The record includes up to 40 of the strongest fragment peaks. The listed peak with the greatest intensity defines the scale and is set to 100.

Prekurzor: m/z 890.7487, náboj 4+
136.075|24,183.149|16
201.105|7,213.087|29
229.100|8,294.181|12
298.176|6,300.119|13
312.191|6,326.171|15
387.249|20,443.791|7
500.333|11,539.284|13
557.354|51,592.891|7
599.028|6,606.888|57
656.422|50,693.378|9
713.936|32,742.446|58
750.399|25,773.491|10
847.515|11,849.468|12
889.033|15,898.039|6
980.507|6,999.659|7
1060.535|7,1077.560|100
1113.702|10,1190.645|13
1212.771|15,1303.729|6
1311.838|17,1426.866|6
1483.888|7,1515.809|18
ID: [+229.1629]-K[+229.1629]ADIINVVN[+0.9840]GPITYSPDILPMVGPHQGVR (prob. 99%)
Mods: a TMT 6/10/11-plex tag on the N-terminus, a TMT 6/10/11-plex tag on K1 and deamidation on N9; Calculated monoisotopic mass: 3558.9638 Da; Mass error: +0.5 ppm; Bonds covered: 18 of 28; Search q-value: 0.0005; Taxon: Mus musculus; Measured neutral mass: 3558.966 Da; Order not shown by the fragments: K1-D3, P11-I12, Y14-S15, P16-D17, P24-R29
Assignments:
693.378  y6
750.399  y7
849.468  y8
980.507  y9
1077.560  y10
539.284  y10++
1190.645  y11
1303.729  y12
1515.809  y14
773.491  b3
387.249  b3++
443.791  b4++
999.659  b5
500.333  b5++
1113.702  b6
557.354  b6++
1212.771  b7
606.888  b7++
1311.838  b8
656.422  b8++
1426.866  b9
713.936  b9++
1483.888  b10
742.446  b10++
847.515  b12++
898.039  b13++
1060.535  y10-NH3
889.033  b13-H2O++
201.105  int(PM-CO)
213.087  int(PD)
229.100  int(PM)
294.181  int(PIT-H2O)
300.119  int(SPD)
312.191  int(PIT)
326.171  int(PDI)
136.075  imm Y

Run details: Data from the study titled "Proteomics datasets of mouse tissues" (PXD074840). Origin (species): Mus musculus. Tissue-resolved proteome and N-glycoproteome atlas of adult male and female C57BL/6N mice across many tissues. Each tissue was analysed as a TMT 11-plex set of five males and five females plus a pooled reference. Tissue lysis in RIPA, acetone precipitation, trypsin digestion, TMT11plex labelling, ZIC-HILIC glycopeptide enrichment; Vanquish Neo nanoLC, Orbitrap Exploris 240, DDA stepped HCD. The sample: strain: C57BL/6N; sex: male and female mixed in TMT set. Protease used: trypsin. Run on Orbitrap Exploris 240, fragmented with HCD.